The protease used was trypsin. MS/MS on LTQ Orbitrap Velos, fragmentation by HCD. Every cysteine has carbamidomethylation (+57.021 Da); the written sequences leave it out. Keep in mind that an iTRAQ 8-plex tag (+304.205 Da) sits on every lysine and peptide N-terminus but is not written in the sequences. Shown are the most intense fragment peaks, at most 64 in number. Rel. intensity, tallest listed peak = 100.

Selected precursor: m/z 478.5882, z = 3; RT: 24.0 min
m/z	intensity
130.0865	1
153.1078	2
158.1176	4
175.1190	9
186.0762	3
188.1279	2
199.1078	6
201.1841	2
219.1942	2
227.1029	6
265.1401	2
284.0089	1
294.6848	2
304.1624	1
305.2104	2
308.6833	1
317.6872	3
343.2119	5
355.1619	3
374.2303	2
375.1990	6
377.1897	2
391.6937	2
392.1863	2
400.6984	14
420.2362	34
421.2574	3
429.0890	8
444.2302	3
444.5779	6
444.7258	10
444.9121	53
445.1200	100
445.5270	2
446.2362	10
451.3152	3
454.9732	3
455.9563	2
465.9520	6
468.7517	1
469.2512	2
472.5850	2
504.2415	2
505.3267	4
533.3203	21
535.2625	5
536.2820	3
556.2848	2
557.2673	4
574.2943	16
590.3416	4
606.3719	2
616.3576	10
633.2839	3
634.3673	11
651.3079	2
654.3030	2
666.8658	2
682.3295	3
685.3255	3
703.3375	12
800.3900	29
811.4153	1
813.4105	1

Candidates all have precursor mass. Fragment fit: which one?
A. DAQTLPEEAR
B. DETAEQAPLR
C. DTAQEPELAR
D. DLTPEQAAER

Candidate D: DLTPEQAAER. Matched b and y ions per candidate: 4 for A, 2 for B, 2 for C and 11 for D.

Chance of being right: 99%
Peak annotations: 175.1190 y1 | 199.1078 int(TP) | 227.1029 int(PE) | 304.1624 y2 | 305.2104 intact tag | 355.1619 int(PEQ) | 375.1990 y3 | 391.6937 y7-H2O 2+ | 392.1863 y7-NH3 2+ | 400.6984 y7 2+ | 420.2362 b1 | 446.2362 y4 | 472.5850 precursor-H2O 3+ | 505.3267 a2 | 533.3203 b2 | 556.2848 y5-H2O | 557.2673 y5-NH3 | 574.2943 y5 | 606.3719 a3 | 616.3576 b3-H2O | 634.3673 b3 | 685.3255 y6-H2O | 703.3375 y6 | 800.3900 y7